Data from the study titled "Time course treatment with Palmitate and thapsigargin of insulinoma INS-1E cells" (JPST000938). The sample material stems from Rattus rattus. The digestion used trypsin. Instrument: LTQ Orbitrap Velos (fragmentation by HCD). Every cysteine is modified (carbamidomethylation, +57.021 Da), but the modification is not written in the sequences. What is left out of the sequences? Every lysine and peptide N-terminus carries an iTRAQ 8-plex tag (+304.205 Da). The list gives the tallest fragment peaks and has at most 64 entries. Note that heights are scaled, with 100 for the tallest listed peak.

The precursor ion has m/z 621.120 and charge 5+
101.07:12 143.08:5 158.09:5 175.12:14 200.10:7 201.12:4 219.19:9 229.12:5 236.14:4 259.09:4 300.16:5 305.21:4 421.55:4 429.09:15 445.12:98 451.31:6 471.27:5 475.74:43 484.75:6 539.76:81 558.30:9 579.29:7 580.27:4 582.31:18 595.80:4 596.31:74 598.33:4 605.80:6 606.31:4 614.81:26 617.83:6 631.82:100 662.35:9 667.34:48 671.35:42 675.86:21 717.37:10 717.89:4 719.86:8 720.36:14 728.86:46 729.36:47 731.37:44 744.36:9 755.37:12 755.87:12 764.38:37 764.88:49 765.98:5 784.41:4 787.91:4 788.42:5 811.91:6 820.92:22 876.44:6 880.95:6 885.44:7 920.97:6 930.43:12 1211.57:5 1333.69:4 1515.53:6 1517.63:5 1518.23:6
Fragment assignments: y1 = 175.12 | y4 = 471.27 | y4(2+) = 236.14 | y5 = 558.30 | y7 = 744.36 | y9 = 930.43 | y11(2+) = 579.29 | y12(2+) = 614.81 | y13(2+) = 671.35 | y14(2+) = 728.86 | y15(2+) = 764.38 | y16(2+) = 820.92 | b2 = 580.27 | b5(2+) = 475.74 | b6(2+) = 539.76 | b7(2+) = 596.31 | b8(2+) = 631.82 | b9 = 1333.69 | b9(2+) = 667.34 | b10(2+) = 731.37 | b11(2+) = 787.91 | b13(2+) = 880.95 | y1-17 = 158.09 | y12-17 = 1211.57 | y12-18(2+) = 605.80 | y13-18(2+) = 662.35 | y14-18(2+) = 719.86 | y14-17(2+) = 720.36 | y15-18(2+) = 755.37 | y15-17(2+) = 755.87 | y16-18(2+) = 811.91 | y17-17(2+) = 876.44 | internal AA = 143.08 | internal AQ = 200.10 | internal DL-28 = 201.12 | internal DL = 229.12 | internal LAD = 300.16 | immonium Q = 101.07 | tag ion = 305.21 | y12-18(2+) isotope = 606.31 | y14(2+) isotope = 729.36 | y15(2+) isotope = 764.88 | b11(2+) isotope = 788.42
Putative IDs: {"CDRVDQLAAQLADLAARGEGESPQAR": 0.99}
Mods: only the fixed ones | Share of listed intensity explained: 78% | Cleavages seen: 17 of 25 | Measured neutral mass: 3100.564 Da